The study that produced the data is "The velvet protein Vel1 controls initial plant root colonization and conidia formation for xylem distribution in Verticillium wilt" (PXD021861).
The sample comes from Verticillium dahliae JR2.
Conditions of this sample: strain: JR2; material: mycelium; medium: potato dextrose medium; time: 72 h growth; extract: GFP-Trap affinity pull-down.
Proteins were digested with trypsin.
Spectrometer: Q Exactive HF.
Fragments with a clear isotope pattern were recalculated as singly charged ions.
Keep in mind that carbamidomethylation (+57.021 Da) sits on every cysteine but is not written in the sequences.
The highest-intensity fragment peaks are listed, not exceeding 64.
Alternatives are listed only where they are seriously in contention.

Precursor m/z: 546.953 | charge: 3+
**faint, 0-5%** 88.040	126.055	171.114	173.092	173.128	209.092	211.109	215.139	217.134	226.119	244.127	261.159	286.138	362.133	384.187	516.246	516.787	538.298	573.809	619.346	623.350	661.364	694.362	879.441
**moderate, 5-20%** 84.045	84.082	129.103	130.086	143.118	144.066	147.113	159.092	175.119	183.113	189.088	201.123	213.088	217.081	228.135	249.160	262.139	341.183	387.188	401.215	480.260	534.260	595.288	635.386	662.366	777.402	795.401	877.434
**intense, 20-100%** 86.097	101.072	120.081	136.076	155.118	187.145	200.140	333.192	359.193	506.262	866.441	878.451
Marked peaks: {"imm K-NH3": 84.082, "imm L/I": 86.097, "a1+": 88.040, "imm F": 120.081, "y1-H2O+": 129.103, "y1-NH3+": 130.086, "imm Y": 136.076, "y1+": 147.113, "a2+": 189.088, "b2+": 217.081, "y2-H2O+": 244.127, "y2+": 262.139, "int DGL": 286.138, "y3-H2O+": 341.183, "y3+": 359.193, "b3-H2O+": 362.133, "y4+": 506.262, "y9++": 516.787, "y10++": 573.809, "y5+": 619.346}
Putative peptide: DTYLNKDGLIFPDK
Assignment confidence: 0.99
Not ruled out: n/a
Formula: C75H115N17O24
Calculated monoisotopic mass: 1637.8301 Da
Backbone bonds with an ion: 8 of 13
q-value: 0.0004
Organism: Verticillium dahliae
Residues the ladder does not order: D1-T2, Y3-L4, K6-L9